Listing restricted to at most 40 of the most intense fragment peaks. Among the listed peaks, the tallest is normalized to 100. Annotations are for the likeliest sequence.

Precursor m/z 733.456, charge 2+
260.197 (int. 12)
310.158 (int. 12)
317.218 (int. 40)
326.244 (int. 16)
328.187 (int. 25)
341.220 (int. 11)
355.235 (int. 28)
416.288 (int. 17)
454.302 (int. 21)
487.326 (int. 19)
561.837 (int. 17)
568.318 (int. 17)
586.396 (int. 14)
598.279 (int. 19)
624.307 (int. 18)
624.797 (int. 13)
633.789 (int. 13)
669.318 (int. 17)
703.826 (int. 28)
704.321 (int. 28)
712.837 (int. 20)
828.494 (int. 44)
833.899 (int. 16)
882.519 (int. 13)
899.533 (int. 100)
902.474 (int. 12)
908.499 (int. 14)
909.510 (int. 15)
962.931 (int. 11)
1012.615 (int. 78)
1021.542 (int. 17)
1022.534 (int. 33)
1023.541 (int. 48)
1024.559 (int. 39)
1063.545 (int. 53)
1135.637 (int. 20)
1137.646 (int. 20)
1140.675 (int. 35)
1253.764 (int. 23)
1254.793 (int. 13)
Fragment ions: [(317.22, "y3"), (326.24, "b3"), (341.22, "internal-VAVA"), (355.24, "internal-LLQ"), (416.29, "y4"), (454.30, "b4"), (487.33, "y5"), (586.40, "y6"), (828.49, "y8"), (899.53, "y9"), (1012.62, "y10"), (1140.68, "y11"), (1253.76, "y12")]
Ranking:
* VLLQLANQVAVAVK | 0.99
Calculated monoisotopic mass: 1464.9028 Da
Explained intensity: 44%
Backbone bonds with an ion: 9 of 13
Measured neutral mass: 1464.897 Da
Stretches of unproven order: V1-L2, N7-Q8, A12-K14

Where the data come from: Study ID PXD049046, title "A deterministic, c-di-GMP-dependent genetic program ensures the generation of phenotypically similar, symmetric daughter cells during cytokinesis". Material from Myxococcus xanthus was analysed. Recorded for this sample: material: cells; treatment: biotin 100 µM and cephalexin 35 µg/ml; time: 4 h; medium: 1% CTT liquid medium; extract: streptavidin enrichment of biotinylated proteins, on-bead tryptic digest. Digestion was done with trypsin. The mass spectrometer used was Orbitrap Exploris 480, with HCD as the fragmentation method.